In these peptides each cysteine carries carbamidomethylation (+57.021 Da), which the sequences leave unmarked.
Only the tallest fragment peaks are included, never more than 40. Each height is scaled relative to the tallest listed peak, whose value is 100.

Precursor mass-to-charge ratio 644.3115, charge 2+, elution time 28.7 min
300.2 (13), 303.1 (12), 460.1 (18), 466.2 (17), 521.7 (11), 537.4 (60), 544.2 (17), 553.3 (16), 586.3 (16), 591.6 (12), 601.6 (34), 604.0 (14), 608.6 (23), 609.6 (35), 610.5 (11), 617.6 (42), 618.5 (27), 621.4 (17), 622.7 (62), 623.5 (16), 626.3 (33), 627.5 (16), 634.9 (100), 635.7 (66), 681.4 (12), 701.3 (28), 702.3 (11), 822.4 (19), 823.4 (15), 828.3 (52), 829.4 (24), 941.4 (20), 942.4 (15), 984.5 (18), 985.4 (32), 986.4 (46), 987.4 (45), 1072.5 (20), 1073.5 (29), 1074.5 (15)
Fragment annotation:
ion	m/z
y3	303.1
b4	460.1
y4	466.2
y5	553.3
precursor-H2O(2+)	634.9
y6	681.4
b7	822.4
y7	828.3
y7+i	829.4
y8	941.4
y8+i	942.4
b8	985.4
y9	1072.5
Interpretation: NTMIFQSYAGR
Certainty: 0.99
Modifications: none
Molecular formula: C56H86N16O17S
Monoisotopic mass: 1286.6078 Da
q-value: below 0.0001
Protein: Endolytic murein transglycosylase (mltG, A0AAC9W284)
Taxon: Eubacterium limosum

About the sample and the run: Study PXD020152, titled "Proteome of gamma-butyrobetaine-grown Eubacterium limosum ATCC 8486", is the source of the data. Species of origin: Eubacterium limosum. Conditions of this sample: strain: ATCC 8486; genome: CP019962.1; material: cells; treatment: gamma-butyrobetaine as growth substrate; dose: 50 mM; medium: defined anaerobic low salt medium. The digesting enzyme was trypsin. The mass spectrometer used for acquisition was Orbitrap Fusion. Fragments were measured at unit resolution, so match them within 0.5 m/z.